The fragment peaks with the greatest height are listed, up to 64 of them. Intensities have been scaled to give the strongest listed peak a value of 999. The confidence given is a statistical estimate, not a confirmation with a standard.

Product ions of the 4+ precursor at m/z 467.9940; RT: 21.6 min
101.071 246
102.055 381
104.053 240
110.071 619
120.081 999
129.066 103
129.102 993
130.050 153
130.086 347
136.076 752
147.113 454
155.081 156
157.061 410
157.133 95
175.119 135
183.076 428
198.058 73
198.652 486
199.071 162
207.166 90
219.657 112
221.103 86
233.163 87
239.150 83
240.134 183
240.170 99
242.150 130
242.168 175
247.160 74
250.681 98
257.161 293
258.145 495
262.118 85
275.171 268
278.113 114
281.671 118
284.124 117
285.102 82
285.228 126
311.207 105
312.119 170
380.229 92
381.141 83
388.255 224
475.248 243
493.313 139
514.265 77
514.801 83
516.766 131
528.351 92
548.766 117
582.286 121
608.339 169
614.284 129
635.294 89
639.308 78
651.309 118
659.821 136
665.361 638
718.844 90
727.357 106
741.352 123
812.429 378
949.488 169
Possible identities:
1. KKALSNMM(+15.99)HFGGYIQK	favoured
2. KKALSNM(+15.99)MHFGGYIQK	outside chance
Same sequence; the site is what is uncertain.
From protein: Troponin T, cardiac muscle (TNNT2, P45379)
Position in protein: 185-200
Precursor neutral mass: 1867.947 Da
Annotation, assuming the first: immonium F at 120.081; b_2++ at 129.102; immonium Y at 136.076; y_6 at 665.361; immonium H at 110.071; y_2-NH3 at 258.145; y_1 at 147.113; y_7 at 812.429; y_1-NH3 at 130.086; y_2-H2O at 257.161; y_2 at 275.171; immonium Q at 101.071; y_8++ at 475.248; immonium M at 104.053; y_3 at 388.255; y_5 at 608.339; y_8 at 949.488; b_12++ at 659.821; y_9-CH4SO++ at 516.766; int. IQ at 242.150; y_10++ at 614.284; b_13++ at 741.352; y_10-CH4SO++ at 582.286; b_12-NH3++ at 651.309; y_9++ at 548.766; int. GGY at 278.113; b_3-NH3 at 311.207; b_2-NH3 at 240.170; b_5 at 528.351; int. FGG at 262.118; int. M(+15.99)H at 285.102

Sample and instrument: Species of origin: Homo sapiens. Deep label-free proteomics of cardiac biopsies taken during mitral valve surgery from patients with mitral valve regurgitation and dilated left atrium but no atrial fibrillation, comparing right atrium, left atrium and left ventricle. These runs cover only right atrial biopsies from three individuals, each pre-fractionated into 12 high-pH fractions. The sample: material: right atrium biopsy; clinical group: mitral valve regurgitation; fraction: 6. Digestion enzyme: trypsin. Instrument: Q Exactive (fragmentation by HCD).